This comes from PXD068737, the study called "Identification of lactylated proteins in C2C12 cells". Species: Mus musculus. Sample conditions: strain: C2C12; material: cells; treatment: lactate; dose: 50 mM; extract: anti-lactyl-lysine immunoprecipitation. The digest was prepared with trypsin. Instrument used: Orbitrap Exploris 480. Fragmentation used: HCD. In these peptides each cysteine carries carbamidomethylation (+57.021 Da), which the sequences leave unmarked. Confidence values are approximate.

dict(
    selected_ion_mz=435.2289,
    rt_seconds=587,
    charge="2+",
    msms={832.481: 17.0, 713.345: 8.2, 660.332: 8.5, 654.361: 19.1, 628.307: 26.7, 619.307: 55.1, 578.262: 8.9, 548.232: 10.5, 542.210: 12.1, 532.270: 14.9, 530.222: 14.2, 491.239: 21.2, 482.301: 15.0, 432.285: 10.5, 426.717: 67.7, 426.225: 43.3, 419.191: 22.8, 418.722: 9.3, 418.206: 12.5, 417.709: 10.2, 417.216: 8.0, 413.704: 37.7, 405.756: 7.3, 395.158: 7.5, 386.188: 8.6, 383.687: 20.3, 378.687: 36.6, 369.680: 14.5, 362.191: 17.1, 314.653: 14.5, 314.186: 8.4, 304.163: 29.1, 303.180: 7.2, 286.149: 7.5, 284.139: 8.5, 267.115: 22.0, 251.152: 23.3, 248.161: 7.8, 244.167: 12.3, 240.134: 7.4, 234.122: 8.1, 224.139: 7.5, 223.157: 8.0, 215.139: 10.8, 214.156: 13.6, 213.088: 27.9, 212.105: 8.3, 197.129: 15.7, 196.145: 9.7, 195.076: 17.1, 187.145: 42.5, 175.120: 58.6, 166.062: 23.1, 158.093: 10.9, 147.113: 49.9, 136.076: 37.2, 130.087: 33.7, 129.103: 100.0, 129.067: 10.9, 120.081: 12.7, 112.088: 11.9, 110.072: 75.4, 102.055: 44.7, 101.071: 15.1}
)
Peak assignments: y1 +R = 175.120, y3 +ED = 419.191, y4 +L = 532.270, y5 +S = 619.307, y6++ +H = 378.687, b2 +IH = 251.152, y1-NH3 = 158.093, y6-H2O++ = 369.680, a2 = 223.157, p-H2O++ = 426.225, p-NH3++ = 426.717, imm(E) = 102.055, imm(H) = 110.072, imm(R-NH3) = 112.088
Possible peptides:
1) IHSLEDR 98%
Modified residues: none; Calculated mass: 868.4403 Da; Precursor error: +3.4 ppm; Bond coverage: 5 of 6; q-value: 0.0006; From protein: EMILIN-2 (Emilin2, Q8K482); Position in protein: 499-505; Organism: Mus musculus; Observed mass: 868.443 Da; Residues whose order the peaks leave open: E5-D6